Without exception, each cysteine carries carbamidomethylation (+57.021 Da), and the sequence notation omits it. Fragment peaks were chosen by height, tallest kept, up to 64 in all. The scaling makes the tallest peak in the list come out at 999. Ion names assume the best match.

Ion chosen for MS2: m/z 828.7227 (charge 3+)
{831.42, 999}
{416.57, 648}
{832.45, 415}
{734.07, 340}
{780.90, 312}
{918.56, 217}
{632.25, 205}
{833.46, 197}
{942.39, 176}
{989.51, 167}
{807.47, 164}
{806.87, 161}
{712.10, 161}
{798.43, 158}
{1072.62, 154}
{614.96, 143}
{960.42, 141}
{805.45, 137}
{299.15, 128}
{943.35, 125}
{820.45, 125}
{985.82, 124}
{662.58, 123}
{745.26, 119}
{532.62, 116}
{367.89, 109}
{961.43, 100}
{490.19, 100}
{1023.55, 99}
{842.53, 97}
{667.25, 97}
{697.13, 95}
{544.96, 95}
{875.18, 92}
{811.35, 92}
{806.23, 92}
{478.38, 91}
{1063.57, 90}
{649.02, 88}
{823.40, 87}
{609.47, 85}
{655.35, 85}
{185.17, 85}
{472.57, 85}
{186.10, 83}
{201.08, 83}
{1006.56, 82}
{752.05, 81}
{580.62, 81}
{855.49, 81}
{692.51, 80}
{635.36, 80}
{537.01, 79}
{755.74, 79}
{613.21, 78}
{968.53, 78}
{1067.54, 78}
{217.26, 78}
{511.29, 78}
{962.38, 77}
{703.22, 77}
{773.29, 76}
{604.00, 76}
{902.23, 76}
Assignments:
mz,ion
367.89,y6^2
416.57,y7^2
490.19,y4
632.25,b6
745.26,b7
831.42,y7
832.45,y7 isotope
942.39,y8-18
943.35,y8-18 isotope
960.42,y8
961.43,y8 isotope
Proposed peptides:
- LGCSDVINYSGNLMEPPFQSQK (probable)
Modified residues: only the fixed ones | Formula: C107H166N28O36S2 | Theoretical neutral mass: 2483.1461 Da | Precursor mass error: +0.1 ppm | Bond coverage: 6 of 21 | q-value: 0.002 | Species: Mus musculus | Precursor neutral mass: 2483.146 Da | Residues whose order the peaks leave open: L1-V6, N8-M14, P17-F18, Q19-K22

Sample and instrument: Species of origin: Mus musculus. Recorded for this sample: material: oncogene-expressing (E1A, HRas G12V) mouse embryonic fibroblasts; genotype: Rnf144b knockdown (shRNA); medium: DMEM with 10% FBS. Enzyme: trypsin. Fragmentation by HCD; spectra measured on Orbitrap Eclipse. Expect fragment mass errors of up to 0.5 m/z.